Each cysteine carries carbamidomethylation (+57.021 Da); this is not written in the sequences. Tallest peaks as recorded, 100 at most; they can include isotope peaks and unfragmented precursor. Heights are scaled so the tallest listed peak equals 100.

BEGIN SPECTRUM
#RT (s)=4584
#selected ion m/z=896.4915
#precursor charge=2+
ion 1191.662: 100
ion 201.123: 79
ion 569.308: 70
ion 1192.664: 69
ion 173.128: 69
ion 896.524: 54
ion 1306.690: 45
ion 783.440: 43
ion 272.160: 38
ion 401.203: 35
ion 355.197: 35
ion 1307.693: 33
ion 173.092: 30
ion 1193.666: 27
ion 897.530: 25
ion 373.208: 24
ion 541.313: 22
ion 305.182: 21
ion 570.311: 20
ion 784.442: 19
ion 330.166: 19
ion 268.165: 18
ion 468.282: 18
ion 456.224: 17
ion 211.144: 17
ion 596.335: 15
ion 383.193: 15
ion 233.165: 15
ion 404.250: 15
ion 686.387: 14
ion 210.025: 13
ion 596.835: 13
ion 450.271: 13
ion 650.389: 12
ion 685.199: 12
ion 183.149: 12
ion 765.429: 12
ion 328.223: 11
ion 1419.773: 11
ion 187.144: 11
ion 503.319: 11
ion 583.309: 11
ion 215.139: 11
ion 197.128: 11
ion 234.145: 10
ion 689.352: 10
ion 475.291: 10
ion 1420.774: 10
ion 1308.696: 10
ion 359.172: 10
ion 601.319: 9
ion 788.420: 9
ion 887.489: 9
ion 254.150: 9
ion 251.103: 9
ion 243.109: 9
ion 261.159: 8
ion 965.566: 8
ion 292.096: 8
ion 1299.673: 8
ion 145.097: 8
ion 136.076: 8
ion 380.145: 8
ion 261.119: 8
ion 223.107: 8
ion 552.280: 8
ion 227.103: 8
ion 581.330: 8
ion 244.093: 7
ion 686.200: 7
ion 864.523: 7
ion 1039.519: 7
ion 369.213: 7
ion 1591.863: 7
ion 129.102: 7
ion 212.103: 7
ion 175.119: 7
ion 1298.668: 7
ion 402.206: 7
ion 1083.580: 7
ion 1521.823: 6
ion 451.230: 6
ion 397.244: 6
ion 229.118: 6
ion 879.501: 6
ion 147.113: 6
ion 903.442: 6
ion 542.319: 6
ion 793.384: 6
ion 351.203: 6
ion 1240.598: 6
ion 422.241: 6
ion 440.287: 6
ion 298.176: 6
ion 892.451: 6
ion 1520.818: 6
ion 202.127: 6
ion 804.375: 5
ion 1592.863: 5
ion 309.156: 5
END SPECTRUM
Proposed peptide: TVATLDPETTLFVVASK, high, 99%
Formula: C81H134N18O27; Calculated monoisotopic mass: 1790.9666 Da; Matched intensity: 59%; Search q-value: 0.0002; Source protein: Glucose-6-phosphate isomerase (PLOB_00034499, A0ABN8P0V6); Residues: 195-211
Fragment assignments:
  1191.66 y11+
  201.12 b2+
  1192.66 y11+ isotope
  173.13 a2+
  1306.69 y12+
  272.16 b3+
  401.20 internal-ATLD
  355.20 b4-H2O+
  1307.69 y12+ isotope
  173.09 internal-AT
  1193.67 y11+ 2nd isotope
  373.21 b4+
  305.18 y3+
  330.17 internal-TLD
  468.28 b5-H2O+
  596.34 y11++
  233.17 internal-LF-CO
  404.25 y4+
  596.84 y11++ isotope
  650.39 y6+
  1419.77 y13+
  187.14 internal-TL-CO
  503.32 y5+
  583.31 b6-H2O+
  215.14 internal-TL
  197.13 internal-TL-H2O
  234.15 y2+
  689.35 internal-PETTLF
  1420.77 y13+ isotope
  1308.70 y12+ 2nd isotope
  601.32 b6+
  887.49 p-H2O++
  254.15 b3-H2O+
  261.16 internal-LF
  965.57 y9+
  145.10 internal-AT-CO
  227.10 internal-PE
  864.52 y8+
  1591.86 y15+
  129.10 y1-H2O+
  402.21 internal-ATLD isotope
  1521.82 y14+ isotope
  229.12 internal-LD
  147.11 y1+
  1520.82 y14+
  202.13 b2+ isotope
  1592.86 y15+ isotope

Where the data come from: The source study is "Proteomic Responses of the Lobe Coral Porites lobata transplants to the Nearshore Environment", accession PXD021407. Sample: Porites lobata. Sample conditions: material: coral fragment; extract: host S9 post-mitochondrial protein fraction, tryptic digest. The digesting enzyme was trypsin. These are HCD spectra acquired on Q Exactive.